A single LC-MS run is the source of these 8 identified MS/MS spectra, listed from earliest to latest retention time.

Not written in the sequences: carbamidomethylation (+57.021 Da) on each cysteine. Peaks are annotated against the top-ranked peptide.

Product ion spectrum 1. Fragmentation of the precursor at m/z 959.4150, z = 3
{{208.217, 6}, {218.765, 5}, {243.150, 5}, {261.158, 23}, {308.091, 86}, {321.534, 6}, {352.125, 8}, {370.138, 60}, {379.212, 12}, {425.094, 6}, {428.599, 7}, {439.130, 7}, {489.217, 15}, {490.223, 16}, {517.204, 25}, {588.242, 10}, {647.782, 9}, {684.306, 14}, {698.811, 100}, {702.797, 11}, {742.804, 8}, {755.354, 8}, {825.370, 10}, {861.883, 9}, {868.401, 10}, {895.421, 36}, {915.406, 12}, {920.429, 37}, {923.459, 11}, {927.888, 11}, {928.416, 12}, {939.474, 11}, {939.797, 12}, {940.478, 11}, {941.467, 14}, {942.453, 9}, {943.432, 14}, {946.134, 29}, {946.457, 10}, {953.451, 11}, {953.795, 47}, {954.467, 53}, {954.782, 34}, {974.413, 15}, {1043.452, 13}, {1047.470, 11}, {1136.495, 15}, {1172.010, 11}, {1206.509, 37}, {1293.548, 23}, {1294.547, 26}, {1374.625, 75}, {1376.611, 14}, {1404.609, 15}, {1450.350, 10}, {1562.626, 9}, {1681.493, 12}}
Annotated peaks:
b5-NH3 370.138
y11 1206.509
y12 iso1 1294.547
b6-NH3 517.204
y12 1293.548
y2 261.158
y4 490.223
b11-H2O 974.413
y21 2+ 1136.495
y6 684.306
y10 1043.452
y22 2+ 1172.010
y13-NH3 2+ 702.797
b7-NH3 588.242
y7 755.354
Assignment: QGSGGFASGNEYSNVQSYSNSAGHNDNK
ID confidence: highly likely
Monoisotopic mass: 2875.2030 Da; Protein match: Secreted salivary gland peptide, putative (IscW_ISCW021561, B7Q6K0)

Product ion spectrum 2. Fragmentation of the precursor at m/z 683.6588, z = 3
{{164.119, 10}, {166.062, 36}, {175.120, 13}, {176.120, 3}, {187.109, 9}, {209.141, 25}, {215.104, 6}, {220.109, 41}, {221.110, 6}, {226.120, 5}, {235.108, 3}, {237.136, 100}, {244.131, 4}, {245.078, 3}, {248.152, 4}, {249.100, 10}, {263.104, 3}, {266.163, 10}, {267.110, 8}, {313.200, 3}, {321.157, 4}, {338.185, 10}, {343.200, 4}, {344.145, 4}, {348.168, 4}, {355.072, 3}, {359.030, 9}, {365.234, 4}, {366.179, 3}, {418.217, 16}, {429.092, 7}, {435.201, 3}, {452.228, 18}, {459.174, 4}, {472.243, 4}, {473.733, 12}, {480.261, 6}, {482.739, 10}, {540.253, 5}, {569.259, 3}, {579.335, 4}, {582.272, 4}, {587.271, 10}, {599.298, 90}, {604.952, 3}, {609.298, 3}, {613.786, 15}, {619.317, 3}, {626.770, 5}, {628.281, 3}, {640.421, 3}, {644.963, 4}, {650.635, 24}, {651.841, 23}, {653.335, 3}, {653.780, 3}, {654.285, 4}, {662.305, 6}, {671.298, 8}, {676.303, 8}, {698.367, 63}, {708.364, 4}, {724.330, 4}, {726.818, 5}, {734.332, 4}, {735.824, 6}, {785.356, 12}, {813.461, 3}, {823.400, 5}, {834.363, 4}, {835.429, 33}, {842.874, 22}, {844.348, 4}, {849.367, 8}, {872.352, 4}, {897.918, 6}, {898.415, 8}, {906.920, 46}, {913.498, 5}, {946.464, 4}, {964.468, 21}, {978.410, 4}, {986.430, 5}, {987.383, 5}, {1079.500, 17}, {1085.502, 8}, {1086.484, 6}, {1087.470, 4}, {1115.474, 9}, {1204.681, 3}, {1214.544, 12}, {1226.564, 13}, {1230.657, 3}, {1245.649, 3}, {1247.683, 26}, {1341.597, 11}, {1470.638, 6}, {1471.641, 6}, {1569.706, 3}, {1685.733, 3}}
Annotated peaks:
b2 237.136
y4 599.298
y5 698.367
y14 2+ 906.920
y6 835.429
a2 209.141
y15 3+ 650.635
y13 2+ 842.874
y7 964.468
y3 452.228
y8 1079.500
y6 2+ 418.217
y9 2+ 613.786
y1 175.120
y9 1226.564
b10 1214.544
y12 2+ 785.356
y7-H2O 2+ 473.733
y10 1341.597
internal HK 266.163
internal EH-H2O 249.100
y7 2+ 482.739
y2 338.185
internal DV-CO 187.109
y14-NH3 2+ 898.415
b11 2+ 676.303
internal EH 267.110
b9 1085.502
y10 2+ 671.298
y11 2+ 735.824
y11 iso1 1471.641
y11 1470.638
b4 480.261
internal DV 215.104
y14-H2O 2+ 897.918
y11-H2O 2+ 726.818
b7 823.400
y8 2+ 540.253
internal KD 244.131
y13-NH3 2+ 834.363
y2-NH3 321.157
internal KDVE 472.243
b5 579.335
b3 365.234
internal KDV 343.200
y4-NH3 582.272
internal EHV-H2O 348.168
y7-H2O 946.464
internal DVE 344.145
internal DVED 459.174
y14 3+ 604.952
internal ED 245.078
internal EHV 366.179
internal DF-CO 235.108
internal DF 263.104
y3-NH3 435.201
y12 1569.706
Assignment: VHKDVEDFDEHVFNYR
ID confidence: almost certain
Monoisotopic mass: 2047.9388 Da; Protein match: Putative vitellogenin-1 (A0A4D5RGV6)

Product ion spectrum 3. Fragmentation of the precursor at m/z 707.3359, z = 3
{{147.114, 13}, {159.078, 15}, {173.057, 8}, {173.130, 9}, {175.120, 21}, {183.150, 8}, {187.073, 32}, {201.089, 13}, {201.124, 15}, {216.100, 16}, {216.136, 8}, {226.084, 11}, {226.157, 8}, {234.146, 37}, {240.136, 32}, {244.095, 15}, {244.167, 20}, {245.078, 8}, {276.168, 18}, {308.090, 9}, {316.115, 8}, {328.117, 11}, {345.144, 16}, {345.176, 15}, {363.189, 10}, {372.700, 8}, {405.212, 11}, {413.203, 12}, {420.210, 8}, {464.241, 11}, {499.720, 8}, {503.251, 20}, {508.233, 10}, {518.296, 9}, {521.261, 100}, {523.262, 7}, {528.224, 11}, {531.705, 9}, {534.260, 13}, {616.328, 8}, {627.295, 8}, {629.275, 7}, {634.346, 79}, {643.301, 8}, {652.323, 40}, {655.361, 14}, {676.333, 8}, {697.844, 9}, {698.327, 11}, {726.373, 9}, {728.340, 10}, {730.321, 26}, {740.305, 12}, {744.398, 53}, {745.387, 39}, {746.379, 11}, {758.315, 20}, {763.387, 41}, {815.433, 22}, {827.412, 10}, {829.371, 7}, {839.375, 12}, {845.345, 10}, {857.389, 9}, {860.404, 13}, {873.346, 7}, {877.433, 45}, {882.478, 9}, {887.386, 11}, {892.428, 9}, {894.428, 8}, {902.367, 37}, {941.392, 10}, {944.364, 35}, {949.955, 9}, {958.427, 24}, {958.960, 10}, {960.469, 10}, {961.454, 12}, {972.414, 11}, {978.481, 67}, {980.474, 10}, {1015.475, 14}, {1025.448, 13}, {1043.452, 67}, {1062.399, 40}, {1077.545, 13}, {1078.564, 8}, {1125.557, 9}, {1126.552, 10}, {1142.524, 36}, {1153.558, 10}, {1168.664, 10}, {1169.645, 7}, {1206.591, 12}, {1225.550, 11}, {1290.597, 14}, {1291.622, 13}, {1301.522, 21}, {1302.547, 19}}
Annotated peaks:
y7 744.398
b9 958.427
y8 815.433
y5 534.260
y1 147.114
b8 887.386
b9-NH3 941.392
y7-H2O 726.373
y7 2+ 372.700
y4 420.210
Assignment: LTDQEANDAFAEAPINSEGK
ID confidence: highly likely
Monoisotopic mass: 2118.9706 Da

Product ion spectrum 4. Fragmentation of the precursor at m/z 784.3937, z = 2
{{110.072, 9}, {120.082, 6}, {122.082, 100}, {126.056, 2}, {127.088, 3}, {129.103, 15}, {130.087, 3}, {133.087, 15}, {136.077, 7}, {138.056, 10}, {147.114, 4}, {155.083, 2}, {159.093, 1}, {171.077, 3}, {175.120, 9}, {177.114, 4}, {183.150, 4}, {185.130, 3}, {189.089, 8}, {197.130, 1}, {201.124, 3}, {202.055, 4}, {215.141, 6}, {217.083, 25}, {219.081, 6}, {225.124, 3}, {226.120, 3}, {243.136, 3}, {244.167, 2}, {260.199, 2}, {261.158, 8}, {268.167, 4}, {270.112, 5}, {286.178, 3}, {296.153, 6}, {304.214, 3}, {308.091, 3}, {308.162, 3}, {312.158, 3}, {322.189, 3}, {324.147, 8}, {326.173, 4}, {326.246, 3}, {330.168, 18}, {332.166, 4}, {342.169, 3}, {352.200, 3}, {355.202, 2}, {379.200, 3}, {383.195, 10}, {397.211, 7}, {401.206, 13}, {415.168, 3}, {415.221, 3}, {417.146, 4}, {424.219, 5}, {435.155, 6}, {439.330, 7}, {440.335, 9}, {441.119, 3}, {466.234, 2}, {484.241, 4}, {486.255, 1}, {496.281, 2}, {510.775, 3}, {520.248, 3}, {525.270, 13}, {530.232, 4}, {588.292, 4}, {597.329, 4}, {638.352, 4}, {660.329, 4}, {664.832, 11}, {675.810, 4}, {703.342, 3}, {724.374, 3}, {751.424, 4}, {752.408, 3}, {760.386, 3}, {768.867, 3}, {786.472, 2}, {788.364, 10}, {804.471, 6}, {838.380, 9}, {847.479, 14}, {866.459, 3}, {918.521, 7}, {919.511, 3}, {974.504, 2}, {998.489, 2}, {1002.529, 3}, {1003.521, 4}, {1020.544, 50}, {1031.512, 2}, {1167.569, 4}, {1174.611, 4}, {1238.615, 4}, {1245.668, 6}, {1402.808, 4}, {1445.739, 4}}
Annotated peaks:
y9 1020.544
y1-H2O 129.103
y4 525.270
y2 261.158
imm(Y) 136.077
y3 424.219
y9-NH3 1003.521
b5-H2O 530.232
y1 147.114
y5 638.352
y1-NH3 130.087
y9-H2O 1002.529
y7 866.459
y9 2+ 510.775
Assignment: SDITMPGDIITYNK
ID confidence: almost certain
Monoisotopic mass: 1566.7600 Da; Protein match: Putative vitellogenin-1 (A0A4D5RGV6)

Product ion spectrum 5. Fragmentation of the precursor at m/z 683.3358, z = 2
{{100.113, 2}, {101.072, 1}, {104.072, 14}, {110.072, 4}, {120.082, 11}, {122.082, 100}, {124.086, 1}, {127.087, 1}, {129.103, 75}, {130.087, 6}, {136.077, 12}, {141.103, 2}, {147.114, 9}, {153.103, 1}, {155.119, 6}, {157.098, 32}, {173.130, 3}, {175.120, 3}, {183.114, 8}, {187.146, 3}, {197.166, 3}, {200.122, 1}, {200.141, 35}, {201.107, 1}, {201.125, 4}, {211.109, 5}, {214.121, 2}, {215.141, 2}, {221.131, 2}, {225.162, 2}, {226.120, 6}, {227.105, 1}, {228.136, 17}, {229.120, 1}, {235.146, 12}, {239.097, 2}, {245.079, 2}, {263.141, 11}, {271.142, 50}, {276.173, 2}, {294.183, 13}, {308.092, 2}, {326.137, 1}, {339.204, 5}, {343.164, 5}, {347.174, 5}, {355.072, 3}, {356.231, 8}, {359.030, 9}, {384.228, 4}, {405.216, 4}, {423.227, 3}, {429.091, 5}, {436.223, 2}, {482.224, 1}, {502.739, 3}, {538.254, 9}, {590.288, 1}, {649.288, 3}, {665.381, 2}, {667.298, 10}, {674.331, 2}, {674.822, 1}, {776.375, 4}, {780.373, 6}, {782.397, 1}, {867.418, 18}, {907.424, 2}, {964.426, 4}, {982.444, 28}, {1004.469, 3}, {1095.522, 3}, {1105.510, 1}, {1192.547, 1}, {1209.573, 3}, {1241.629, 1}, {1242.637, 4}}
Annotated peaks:
a2 129.103
b3 271.142
internal NL-CO 200.141
b2 157.098
y8 982.444
y7 867.418
internal NL 228.136
y2 294.183
imm(F) 120.082
y5 667.298
y1 147.114
y4 538.254
internal SL-H2O 183.114
a4 356.231
y1-NH3 130.087
internal NLD 343.164
b4 384.228
y8-H2O 964.426
internal SL 201.125
y3-H2O 405.216
y9 1095.522
y3 423.227
y10 1209.573
y5-H2O 649.288
internal SL-CO 173.130
internal VN 214.121
y2-H2O 276.173
prec-H2O 2+ 674.331
internal ED 245.079
y10-NH3 1192.547
prec-NH3 2+ 674.822
internal LD 229.120
b5-NH3 482.224
Assignment: GVNLDSLEDEFK
ID confidence: almost certain
Monoisotopic mass: 1364.6460 Da

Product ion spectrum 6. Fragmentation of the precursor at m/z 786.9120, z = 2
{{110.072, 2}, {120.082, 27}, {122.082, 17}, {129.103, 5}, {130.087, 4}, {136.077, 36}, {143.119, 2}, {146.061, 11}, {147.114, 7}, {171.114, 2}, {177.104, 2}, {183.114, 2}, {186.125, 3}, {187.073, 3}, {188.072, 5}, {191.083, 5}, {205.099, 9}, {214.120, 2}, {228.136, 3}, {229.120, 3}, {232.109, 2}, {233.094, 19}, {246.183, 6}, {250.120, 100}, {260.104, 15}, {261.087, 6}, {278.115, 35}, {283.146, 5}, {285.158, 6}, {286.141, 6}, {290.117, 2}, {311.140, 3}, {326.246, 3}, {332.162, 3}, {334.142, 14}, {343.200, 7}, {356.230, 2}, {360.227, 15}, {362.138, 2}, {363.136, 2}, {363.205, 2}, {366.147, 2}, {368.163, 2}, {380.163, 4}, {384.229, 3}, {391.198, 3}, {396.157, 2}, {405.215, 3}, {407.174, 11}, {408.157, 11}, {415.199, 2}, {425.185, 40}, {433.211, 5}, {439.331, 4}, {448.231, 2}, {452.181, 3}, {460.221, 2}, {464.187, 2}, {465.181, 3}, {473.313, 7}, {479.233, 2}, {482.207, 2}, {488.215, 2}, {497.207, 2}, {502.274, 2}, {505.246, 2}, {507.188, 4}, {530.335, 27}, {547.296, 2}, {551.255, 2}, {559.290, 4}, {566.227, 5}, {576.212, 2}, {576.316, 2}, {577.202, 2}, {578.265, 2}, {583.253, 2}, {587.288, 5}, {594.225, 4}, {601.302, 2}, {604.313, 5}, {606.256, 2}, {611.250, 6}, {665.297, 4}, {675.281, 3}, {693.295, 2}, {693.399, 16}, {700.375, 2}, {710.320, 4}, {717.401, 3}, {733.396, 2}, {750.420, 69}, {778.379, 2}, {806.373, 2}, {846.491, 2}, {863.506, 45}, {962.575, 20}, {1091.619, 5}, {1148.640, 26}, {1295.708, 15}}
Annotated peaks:
a2 250.120
y7 750.420
y8 863.506
b3 425.185
imm(Y) 136.077
b2 278.115
imm(F) 120.082
y5 530.335
y11 1148.640
y9 962.575
y6 693.399
y3 360.227
y12 1295.708
b2-H2O 260.104
internal FGE 334.142
b3-H2O 407.174
b3-NH3 408.157
internal FG 205.099
y1 147.114
y4 473.313
y3-NH3 343.200
internal GLN 285.158
b2-NH3 261.087
b5 611.250
internal GEV 286.141
y2 246.183
internal FGEV 433.211
internal YF-CO 283.146
y1-H2O 129.103
y10 1091.619
b5-NH3 594.225
b6 710.320
y1-NH3 130.087
internal GE 187.073
internal LN 228.136
b4-NH3 465.181
internal NV-CO 186.125
internal YF 311.140
internal EV 229.120
internal LGYG 391.198
internal GLNV 384.229
y7-NH3 733.396
internal NV 214.120
internal LG 171.114
b4 482.207
internal YFG 368.163
b7-NH3 806.373
a5 583.253
b6-NH3 693.295
internal YFGE 497.207
internal LG-CO 143.119
internal FG-CO 177.104
Assignment: NYFGEVLGYGLNVK
ID confidence: almost certain
Monoisotopic mass: 1571.7984 Da

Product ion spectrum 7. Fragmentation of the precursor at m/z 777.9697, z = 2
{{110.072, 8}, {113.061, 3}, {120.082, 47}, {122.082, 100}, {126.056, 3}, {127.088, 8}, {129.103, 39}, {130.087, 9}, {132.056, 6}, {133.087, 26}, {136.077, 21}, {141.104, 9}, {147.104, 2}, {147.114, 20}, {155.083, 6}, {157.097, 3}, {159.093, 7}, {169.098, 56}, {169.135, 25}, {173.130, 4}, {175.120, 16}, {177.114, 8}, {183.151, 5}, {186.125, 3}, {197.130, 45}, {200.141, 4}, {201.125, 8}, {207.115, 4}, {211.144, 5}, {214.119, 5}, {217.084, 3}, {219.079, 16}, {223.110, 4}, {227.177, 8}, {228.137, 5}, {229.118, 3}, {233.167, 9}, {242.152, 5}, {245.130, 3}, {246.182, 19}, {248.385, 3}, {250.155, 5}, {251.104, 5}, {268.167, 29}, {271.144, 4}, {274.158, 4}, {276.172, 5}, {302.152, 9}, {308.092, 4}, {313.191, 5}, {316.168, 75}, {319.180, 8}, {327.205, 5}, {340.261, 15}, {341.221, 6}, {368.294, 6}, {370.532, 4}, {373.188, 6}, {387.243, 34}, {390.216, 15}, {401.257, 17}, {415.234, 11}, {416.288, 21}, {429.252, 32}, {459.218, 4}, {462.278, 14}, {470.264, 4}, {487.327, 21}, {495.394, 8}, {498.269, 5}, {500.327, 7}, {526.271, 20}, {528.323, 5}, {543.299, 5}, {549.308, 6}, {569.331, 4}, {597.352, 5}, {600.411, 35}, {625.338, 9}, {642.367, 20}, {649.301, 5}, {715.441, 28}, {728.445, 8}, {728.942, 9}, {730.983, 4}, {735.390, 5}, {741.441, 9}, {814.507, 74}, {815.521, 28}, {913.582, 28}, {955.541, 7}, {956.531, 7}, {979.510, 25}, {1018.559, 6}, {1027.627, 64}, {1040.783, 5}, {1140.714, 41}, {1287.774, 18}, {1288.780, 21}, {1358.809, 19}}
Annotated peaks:
internal PAF 316.168
y8 814.507
y10 1027.627
internal PA 169.098
imm(F) 120.082
b2 197.130
y11 1140.714
y1-H2O 129.103
y6 600.411
a4 387.243
internal PAFL 429.252
b3 268.167
y9 913.582
y7 715.441
a2 169.135
y5 487.327
y12 iso1 1288.780
y4 416.288
y1 147.114
b6 642.367
y2 246.182
y13 1358.809
y12 1287.774
b4 415.234
internal PA-CO 141.104
b6-NH3 625.338
b7 741.441
y14 2+ iso1 728.942
y1-NH3 130.087
y14 2+ 728.445
internal DI-CO 201.125
a5 500.327
b9 955.541
internal AGLV 341.221
internal PAFLN 543.299
internal IAG 242.152
internal NV 214.119
internal NVV 313.191
b5 528.323
b3-H2O 250.155
internal LN 228.137
internal LNV 327.205
internal LN-CO 200.141
internal NV-CO 186.125
internal DI 229.118
Assignment: VPAFLNVVDIAGLVK
ID confidence: almost certain
Monoisotopic mass: 1553.9181 Da; Protein match: Obg-like ATPase 1 (8031955, B7PVG5)

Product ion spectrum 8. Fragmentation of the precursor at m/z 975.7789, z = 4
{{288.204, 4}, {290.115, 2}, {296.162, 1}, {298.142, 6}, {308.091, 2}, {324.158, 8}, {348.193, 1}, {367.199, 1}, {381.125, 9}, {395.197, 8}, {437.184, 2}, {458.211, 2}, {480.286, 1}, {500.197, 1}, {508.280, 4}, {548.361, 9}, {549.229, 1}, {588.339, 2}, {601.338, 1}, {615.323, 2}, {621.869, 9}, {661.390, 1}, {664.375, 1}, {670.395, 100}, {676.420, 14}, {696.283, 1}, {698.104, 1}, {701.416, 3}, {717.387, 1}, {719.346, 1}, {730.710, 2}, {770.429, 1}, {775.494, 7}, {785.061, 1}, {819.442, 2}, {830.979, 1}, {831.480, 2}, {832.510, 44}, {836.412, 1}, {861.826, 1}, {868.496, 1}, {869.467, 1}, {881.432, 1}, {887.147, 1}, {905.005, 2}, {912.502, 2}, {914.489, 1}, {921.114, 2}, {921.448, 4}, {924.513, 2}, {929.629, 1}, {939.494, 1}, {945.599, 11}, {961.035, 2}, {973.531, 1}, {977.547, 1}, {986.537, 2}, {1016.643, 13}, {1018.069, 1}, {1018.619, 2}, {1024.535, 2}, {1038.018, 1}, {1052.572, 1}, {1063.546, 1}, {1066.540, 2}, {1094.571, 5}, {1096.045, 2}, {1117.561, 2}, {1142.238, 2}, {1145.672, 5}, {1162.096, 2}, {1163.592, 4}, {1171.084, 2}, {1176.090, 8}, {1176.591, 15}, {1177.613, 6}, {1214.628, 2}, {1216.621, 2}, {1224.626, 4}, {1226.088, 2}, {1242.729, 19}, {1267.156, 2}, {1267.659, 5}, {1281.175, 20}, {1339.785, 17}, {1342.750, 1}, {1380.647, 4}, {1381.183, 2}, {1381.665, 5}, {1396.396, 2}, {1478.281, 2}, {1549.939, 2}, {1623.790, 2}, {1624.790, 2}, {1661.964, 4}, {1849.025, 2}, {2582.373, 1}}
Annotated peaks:
y12 2+ 670.395
y7 832.510
b22 2+ 1281.175
y11 1242.729
y12 1339.785
b20 2+ iso1 1176.591
y5 676.420
y9 1016.643
y8 945.599
b3 381.125
y11 2+ 621.869
y4 548.361
b20 2+ 1176.090
internal PPEA 395.197
internal PPE 324.158
y6 775.494
internal PEA 298.142
y10 1145.672
b19 2+ 1094.571
y2 288.204
b21 2+ 1224.626
internal PPEAL 508.280
b26 2+ 1478.281
y14 1549.939
internal PLNLY 601.338
b18 2+ 1038.018
b6-H2O 696.283
y12-H2O 2+ 661.390
internal FLS 348.193
Assignment: YGCFSVGEPFLSIHRPLNLYPLPPEALGVQFLLR
ID confidence: highly likely
Monoisotopic mass: 3899.0597 Da; Protein match: Triacylglycerol lipase, putative (IscW_ISCW009029, B7Q378)

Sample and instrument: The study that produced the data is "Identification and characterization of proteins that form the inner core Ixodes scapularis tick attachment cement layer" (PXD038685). The study's record names Ixodes scapularis and Oryctolagus cuniculus. The study identifies proteins forming the inner core layer of Ixodes scapularis attachment cement, aiming to find targets whose disruption would prevent tick feeding. Cement was isolated by laser-capture microdissection from cryosections of rabbit skin biopsies at sites where adult female ticks had been attached for 6 h or 24 h, and proteins were identified by LC-MS/MS, with unfed tick mouthparts used for comparison. Recorded for this sample: extract: urea protein extract, trypsin digest. Cleavage enzyme: trypsin. For these measurements the instrument was Q Exactive HF.